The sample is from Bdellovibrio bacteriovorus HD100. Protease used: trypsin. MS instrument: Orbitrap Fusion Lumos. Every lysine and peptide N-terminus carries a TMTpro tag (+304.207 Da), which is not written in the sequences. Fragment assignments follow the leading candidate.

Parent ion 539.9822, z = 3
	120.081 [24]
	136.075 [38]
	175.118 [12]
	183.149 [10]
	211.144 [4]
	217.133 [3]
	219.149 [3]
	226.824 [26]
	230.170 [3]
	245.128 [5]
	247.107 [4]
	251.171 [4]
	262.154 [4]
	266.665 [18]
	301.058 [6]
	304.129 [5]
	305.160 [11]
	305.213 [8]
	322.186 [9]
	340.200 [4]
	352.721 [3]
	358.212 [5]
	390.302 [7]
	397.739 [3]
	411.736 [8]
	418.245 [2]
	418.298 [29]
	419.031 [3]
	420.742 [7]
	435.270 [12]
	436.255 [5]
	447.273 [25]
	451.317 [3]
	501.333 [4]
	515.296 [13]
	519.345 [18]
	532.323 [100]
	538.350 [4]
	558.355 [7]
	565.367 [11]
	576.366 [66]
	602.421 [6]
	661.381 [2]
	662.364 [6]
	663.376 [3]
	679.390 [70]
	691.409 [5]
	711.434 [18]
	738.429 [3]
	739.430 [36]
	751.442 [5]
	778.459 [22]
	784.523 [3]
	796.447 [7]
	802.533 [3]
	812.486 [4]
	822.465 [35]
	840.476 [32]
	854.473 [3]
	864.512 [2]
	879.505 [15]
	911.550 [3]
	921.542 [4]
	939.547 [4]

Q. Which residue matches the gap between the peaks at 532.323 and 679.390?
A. Peak-to-peak difference 147.067; matches phenylalanine (F), residue mass 147.068.

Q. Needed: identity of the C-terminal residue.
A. Arginine (R)

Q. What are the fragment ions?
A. 532.323 (y(4)), 679.390 (y(5)), 576.366 (b(3)), 136.075 (Imm-Y), 739.430 (b(4)), 822.465 (b(5)-H2O), 840.476 (b(5)), 418.298 (b(1)), 120.081 (Imm-F), 778.459 (y(6)), 711.434 (a(4)), 519.345 (b(2)), 266.665 (y(4)++), 879.505 (y(7)), 515.296 (y(4)-NH3), 175.118 (y(1)), 435.270 (y(3)), 305.160 (y(2)-NH3), 183.149 (internal PI-CO), 322.186 (y(2)), 305.213 (cleaved tag), 390.302 (a(1)), 558.355 (b(3)-H2O), 662.364 (y(5)-NH3), 358.212 (internal FPI), 245.128 (internal FP), 211.144 (internal PI), 340.200 (y(5)++), 921.542 (b(6)-H2O), 939.547 (b(6)), 501.333 (b(2)-H2O), 812.486 (a(5)), 217.133 (internal FP-CO), 911.550 (a(6)), 418.245 (y(3)-NH3)

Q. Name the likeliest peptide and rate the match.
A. LTGYTVFPIFR (prob. 0.99)

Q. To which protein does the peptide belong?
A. Outer membrane protein beta-barrel domain-containing protein (Bd3180, Q6MIH7), residues 121 to 131.

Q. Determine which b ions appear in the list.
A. b1, b2, b3, b4, b5 and b6.